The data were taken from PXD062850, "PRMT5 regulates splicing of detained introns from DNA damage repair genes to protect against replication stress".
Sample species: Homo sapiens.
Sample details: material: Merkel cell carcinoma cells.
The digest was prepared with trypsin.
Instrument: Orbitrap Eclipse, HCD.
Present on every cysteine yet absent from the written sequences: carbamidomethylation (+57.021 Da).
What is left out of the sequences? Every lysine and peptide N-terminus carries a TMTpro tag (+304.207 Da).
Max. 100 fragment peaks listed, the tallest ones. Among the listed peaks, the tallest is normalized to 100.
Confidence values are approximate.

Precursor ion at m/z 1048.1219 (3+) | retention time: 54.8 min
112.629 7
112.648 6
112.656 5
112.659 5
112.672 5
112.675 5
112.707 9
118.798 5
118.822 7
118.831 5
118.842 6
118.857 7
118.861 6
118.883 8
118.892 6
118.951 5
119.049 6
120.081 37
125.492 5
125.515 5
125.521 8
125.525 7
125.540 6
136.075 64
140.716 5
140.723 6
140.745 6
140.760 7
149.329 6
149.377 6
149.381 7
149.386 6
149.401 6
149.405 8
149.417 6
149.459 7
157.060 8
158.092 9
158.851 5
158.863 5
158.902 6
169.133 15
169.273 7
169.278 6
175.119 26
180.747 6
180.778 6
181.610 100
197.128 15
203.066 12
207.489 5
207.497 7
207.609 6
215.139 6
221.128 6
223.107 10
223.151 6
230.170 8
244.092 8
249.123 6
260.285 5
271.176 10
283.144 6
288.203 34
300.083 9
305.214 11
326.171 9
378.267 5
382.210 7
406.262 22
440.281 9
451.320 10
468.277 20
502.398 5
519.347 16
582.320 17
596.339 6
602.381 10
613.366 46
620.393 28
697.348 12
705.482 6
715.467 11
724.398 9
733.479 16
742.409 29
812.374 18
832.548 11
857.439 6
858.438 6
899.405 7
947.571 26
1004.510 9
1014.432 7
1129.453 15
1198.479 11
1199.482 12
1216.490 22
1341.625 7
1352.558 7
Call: YNDDSDDSYFTSSSSYFDEPVELR (very strong)
Modifications: only the fixed ones; Chemical formula: C131[13C]7H193N29[15N]2O53; Theoretical neutral mass: 3141.3536 Da; Mass error: -3.1 ppm; Explained intensity: 41%; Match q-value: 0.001; From protein: ADP-ribosylation factor GTPase-activating protein 3 (ARFGAP3, Q9NP61); Residues: 341-364; Protein's organism: Homo sapiens
Peak identities: [(120.081, "F immonium"), (136.075, "Y immonium"), (158.092, "y1-NH3"), (175.119, "y1"), (271.176, "y2-NH3"), (288.203, "y2"), (305.214, "whole tag"), (326.171, "internal EPV"), (440.281, "a1"), (468.277, "b1"), (582.320, "b2"), (596.339, "y5-NH3"), (613.366, "y5"), (697.348, "b3"), (724.398, "y6-H2O"), (742.409, "y6"), (812.374, "b4"), (857.439, "y7"), (858.438, "y7 iso1"), (899.405, "b5"), (1004.510, "y8"), (1014.432, "b6"), (1129.453, "b7"), (1198.479, "b8-H2O"), (1199.482, "b8-H2O iso1"), (1216.490, "b8"), (1341.625, "y11")]